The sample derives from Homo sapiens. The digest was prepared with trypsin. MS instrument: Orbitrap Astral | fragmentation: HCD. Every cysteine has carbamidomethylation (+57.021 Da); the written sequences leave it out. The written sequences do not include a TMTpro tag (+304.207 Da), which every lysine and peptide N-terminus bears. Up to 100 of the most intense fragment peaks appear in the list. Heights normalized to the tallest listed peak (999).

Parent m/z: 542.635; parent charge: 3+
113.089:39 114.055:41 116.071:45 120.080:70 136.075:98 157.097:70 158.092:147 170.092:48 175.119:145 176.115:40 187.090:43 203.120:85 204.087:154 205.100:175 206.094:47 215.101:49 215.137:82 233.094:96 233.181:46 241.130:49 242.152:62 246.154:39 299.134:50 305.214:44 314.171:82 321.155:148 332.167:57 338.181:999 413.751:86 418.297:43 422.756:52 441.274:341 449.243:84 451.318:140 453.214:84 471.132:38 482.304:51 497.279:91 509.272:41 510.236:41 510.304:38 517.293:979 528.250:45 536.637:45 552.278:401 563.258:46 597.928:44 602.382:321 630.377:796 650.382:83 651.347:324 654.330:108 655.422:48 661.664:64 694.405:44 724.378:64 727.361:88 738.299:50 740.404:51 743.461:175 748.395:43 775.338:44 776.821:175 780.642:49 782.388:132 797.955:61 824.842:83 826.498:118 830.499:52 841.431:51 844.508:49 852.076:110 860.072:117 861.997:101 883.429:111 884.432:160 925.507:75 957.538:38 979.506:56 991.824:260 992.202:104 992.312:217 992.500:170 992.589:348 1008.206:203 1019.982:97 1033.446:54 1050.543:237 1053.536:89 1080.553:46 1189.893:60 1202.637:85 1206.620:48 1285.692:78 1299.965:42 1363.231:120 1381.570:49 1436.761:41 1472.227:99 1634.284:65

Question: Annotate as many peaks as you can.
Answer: 175.119 = y1+ +R; 338.181 = y2+ +Y; 453.214 = y3+ +D; 552.278 = y4+ +V; 651.347 = y5+ +V; 782.388 = y6+ +M; 883.429 = y7+ +T; 517.293 = b2+ +PD; 630.377 = b3+ +L; 743.461 = b4+ +L; 844.508 = b5+ +T; 158.092 = y1-NH3+; 321.155 = y2-NH3+; 1206.620 = y10-H2O+; 826.498 = b5-H2O+; 957.538 = b6-H2O+; 602.382 = a3+; 536.637 = precursor-H2O+++; 205.100 = internal TM-CO; 215.101 = internal VD; 215.137 = internal LT; 233.094 = internal TM; 314.171 = internal VVD; 136.075 = Y immonium; 305.214 = whole tag

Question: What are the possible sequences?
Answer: PDLLTMVVDYR - 99%